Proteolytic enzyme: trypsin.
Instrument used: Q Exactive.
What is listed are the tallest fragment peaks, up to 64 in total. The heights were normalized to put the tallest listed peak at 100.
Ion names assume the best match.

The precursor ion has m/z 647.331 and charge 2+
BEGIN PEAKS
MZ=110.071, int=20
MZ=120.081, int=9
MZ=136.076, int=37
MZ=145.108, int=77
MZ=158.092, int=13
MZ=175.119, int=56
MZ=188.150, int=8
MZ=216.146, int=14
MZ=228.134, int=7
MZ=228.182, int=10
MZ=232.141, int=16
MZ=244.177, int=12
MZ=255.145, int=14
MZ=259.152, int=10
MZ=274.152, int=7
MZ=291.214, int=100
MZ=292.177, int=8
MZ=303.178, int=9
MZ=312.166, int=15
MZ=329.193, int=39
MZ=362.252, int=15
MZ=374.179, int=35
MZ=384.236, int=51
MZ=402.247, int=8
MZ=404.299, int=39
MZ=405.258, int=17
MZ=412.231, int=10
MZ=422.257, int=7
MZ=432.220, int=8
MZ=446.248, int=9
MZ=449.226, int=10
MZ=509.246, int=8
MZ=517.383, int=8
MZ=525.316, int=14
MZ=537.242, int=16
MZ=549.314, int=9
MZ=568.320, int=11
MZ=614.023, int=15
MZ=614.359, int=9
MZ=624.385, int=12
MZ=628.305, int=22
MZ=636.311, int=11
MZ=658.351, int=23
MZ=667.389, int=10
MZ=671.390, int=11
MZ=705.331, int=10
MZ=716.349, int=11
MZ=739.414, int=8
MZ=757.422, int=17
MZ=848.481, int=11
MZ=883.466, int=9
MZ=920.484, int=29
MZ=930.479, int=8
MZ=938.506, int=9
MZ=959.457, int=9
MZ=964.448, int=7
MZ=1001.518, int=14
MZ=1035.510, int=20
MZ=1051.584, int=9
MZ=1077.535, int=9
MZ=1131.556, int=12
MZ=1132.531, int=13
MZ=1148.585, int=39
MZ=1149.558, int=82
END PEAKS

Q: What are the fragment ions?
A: 175.119: y1 | 329.193: y3 | 658.351: y6 | 757.422: y7 | 920.484: y8 | 1035.510: y9 | 259.152: b1 | 374.179: b2 | 537.242: b3 | 636.311: b4 | 158.092: y1-17 | 255.145: y2-17 | 312.166: y3-17 | 739.414: y7-18 | 705.331: b5-18 | 509.246: a3 | 136.076: Imm-Y | 145.108: whole tag

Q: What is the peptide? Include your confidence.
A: (itraq4)-NDYVSLEGPR (very high, 99%)

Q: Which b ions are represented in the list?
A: b1, b2, b3 and b4.